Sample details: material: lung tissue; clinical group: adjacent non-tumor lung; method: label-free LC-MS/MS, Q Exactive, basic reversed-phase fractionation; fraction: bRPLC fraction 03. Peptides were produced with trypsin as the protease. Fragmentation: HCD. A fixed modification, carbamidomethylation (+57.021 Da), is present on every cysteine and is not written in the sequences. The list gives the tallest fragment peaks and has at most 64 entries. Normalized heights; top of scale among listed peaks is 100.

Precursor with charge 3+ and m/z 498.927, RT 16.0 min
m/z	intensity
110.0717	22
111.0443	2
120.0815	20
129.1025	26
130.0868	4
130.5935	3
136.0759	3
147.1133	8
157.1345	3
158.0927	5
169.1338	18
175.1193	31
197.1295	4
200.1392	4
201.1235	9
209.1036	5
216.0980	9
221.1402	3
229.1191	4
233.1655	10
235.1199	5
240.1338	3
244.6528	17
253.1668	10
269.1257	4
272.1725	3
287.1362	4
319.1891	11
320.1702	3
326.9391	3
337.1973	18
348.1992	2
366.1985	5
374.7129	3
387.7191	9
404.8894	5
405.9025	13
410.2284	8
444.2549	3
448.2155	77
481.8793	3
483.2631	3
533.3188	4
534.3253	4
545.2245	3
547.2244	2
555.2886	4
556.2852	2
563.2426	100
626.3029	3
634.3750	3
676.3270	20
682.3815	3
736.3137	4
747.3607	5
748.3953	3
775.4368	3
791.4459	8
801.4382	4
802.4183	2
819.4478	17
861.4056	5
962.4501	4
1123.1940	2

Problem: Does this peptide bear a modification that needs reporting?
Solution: None to report.

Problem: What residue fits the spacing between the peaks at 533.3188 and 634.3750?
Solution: Gap: 101.0562 | Match: threonine (T) | Residue mass: 101.0477

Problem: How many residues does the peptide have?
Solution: Peptide length = 14 residues.

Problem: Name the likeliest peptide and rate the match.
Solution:
* KAHPVTNAIDGSER	high

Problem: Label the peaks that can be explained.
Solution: 110.0717 (imm H), 158.0927 (y1-17), 169.1338 (int(PV-28)), 175.1193 (y1), 197.1295 (int(PV)), 200.1392 (b2), 201.1235 (int(VT)), 209.1036 (int(AH)), 216.0980 (y4-17^2), 229.1191 (int(ID)), 235.1199 (int(HP)), 287.1362 (y2-17), 319.1891 (b3-18), 320.1702 (b3-17), 337.1973 (b3), 366.1985 (b7-17^2), 374.7129 (b7^2), 410.2284 (b8^2), 448.2155 (y4), 533.3188 (b5), 545.2245 (y5-18), 563.2426 (y5), 634.3750 (b6), 676.3270 (y6), 747.3607 (y7), 801.4382 (b8-18), 802.4183 (b8-17), 819.4478 (b8), 861.4056 (y8), 962.4501 (y9)

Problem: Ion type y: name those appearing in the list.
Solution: y1, y4, y5, y6, y7, y8 and y9.

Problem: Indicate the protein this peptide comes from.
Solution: Laminin subunit alpha-3 (LAMA3, Q16787), residues 112 to 125.